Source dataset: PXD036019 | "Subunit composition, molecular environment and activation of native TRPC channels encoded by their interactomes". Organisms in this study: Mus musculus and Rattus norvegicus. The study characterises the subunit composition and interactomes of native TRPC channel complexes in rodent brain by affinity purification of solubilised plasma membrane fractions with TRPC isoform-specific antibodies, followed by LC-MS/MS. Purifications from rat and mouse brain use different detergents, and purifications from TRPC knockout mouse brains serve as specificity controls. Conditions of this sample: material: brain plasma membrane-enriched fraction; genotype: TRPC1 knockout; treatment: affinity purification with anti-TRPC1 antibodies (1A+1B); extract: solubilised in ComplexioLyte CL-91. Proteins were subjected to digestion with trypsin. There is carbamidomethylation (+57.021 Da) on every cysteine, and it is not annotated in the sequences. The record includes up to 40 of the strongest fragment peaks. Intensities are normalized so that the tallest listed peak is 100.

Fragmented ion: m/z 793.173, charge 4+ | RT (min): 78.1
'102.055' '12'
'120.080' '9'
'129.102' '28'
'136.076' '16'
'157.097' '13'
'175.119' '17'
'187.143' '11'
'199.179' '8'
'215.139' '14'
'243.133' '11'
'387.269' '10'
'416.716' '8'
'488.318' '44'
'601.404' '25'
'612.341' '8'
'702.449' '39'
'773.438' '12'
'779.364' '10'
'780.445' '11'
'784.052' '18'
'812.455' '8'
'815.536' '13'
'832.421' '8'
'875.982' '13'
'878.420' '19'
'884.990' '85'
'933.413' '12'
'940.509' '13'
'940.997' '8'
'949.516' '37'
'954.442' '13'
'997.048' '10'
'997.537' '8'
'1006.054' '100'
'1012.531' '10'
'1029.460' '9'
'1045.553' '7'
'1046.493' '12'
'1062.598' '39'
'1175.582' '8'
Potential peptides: {"GVSFDQANNLLIEPARIEEEELTLTIVR": "90%"}
Modifications: none; Calculated mass: 3168.6667 Da; Intensity explained: 78%; Cleavages seen: 12 of 27; Measured neutral mass: 3168.663 Da; Order taken from the database: G1-V2, S3-N9, P14-E21, I26-V27
Annotated peaks: y1 = 175.12 | y3 = 387.27 | y4 = 488.32 | y5 = 601.40 | y6 = 702.45 | y7 = 815.54 | y15^2 = 884.99 | y16^2 = 949.52 | y17^2 = 1006.05 | y18^2 = 1062.60 | b2 = 157.10 | b9 = 933.41 | b10 = 1046.49 | y15-18^2 = 875.98 | y16-18^2 = 940.51 | y16-17^2 = 941.00 | y17-18^2 = 997.05 | y17-17^2 = 997.54 | b10-17 = 1029.46 | a2 = 129.10 | int. LT-28 = 187.14 | int. LT = 215.14 | int. IE = 243.13 | imm. E = 102.06 | imm. F = 120.08